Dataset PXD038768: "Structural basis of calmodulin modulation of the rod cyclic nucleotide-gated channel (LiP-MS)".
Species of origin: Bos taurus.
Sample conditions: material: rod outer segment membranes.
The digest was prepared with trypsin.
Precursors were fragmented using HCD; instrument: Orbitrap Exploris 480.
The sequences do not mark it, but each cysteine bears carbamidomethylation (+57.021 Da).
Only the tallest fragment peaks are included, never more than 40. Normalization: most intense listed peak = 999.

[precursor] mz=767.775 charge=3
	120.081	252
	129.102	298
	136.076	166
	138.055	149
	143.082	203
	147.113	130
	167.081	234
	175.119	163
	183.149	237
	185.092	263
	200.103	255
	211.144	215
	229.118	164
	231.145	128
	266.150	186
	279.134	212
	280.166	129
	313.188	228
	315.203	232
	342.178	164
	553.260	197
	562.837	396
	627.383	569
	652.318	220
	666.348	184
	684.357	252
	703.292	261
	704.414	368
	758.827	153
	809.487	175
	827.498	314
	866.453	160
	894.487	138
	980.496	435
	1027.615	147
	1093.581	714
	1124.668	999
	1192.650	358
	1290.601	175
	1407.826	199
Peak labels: y1 = 147.113, y3 = 315.203, y6 = 627.383, y8 = 827.498, y10 = 1027.615, y11 = 1124.668, y11²⁺ = 562.837, y14 = 1407.826, y14²⁺ = 704.414, y16²⁺ = 809.487, b7 = 684.357, b9 = 894.487, y1-H2O = 129.102, b7-H2O = 666.348, PSK internal = 313.188
Proposed sequence: ISGPETVPLPSVPSISLPSKPAK
Estimated confidence: strong, 90%
Mods: none
Chemical formula: C105H177N25O32
Calculated monoisotopic mass: 2300.2991 Da
Backbone bonds with an ion: 8 of 22
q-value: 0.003
Termini: one end was not made by the enzyme